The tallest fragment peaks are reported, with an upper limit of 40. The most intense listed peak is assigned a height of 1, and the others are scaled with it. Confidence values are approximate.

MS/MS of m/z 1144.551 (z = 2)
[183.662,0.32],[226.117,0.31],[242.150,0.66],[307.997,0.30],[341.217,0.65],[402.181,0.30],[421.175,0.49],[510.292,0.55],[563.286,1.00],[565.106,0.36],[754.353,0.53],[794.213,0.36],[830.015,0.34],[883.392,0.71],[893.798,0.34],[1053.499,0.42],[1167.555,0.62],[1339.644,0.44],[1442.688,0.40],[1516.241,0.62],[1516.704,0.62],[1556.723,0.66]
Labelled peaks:
y7 754.35
y8 +E 883.39
y10 +GI 1053.50
y11 +N 1167.56
y13 +FQ 1442.69
y14 +N 1556.72
b3 +IVQ 341.22
Putative peptide: IVQYEVNFQNGIEC[Carbamidomethyl]GGAYVK (0.90)
Modified residues: carbamidomethylation on C14 | Theoretical neutral mass: 2287.0943 Da | Backbone bonds with an ion: 7 of 19 | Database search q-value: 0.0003 | Protein match: Calnexin (CANX, P27824) | Neutral mass: 2287.087 Da | Peptide ends: one end was not made by the enzyme | Order taken from the database: I1-Q3, Y4-V6, F8-Q9, G11-I12, C14-K20

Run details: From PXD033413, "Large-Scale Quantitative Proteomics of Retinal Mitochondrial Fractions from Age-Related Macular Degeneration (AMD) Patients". The sample material stems from Homo sapiens. Conditions of this sample: material: retinal pigment epithelium, organelle-enriched fraction; clinical group: early AMD (Minnesota Grading System stage 2). enzyme=trypsin. What were the spectra measured on? Orbitrap Fusion Lumos.